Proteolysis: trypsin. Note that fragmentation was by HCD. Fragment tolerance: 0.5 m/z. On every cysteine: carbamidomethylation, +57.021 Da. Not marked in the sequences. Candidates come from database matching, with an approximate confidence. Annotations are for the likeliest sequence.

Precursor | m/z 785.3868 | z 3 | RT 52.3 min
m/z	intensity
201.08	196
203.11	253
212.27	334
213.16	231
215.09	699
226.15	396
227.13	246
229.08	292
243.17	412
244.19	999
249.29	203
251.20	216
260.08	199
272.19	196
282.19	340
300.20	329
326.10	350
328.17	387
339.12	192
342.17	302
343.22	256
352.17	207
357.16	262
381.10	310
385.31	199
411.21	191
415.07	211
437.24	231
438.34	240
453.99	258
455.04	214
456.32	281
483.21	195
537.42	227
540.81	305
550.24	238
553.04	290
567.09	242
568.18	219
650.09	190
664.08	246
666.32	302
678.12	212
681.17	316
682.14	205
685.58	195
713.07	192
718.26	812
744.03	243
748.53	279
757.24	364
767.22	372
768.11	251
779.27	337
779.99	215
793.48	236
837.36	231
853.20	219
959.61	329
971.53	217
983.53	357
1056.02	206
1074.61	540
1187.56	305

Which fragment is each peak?
203.11 [b2], 272.19 [a3], 282.19 [b3-H2O], 300.20 [b3], 381.10 [y3], 553.04 [y5], 567.09 [y14³⁺], 681.17 [y6], 718.26 [y18³⁺], 744.03 [y12²⁺], 779.99 [b13²⁺], 793.48 [y13²⁺], 837.36 [b14²⁺], 959.61 [y8], 1074.61 [y9], 1187.56 [y10]

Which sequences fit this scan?
MAPNNQLVIWLDYDKGDSFK (0.99)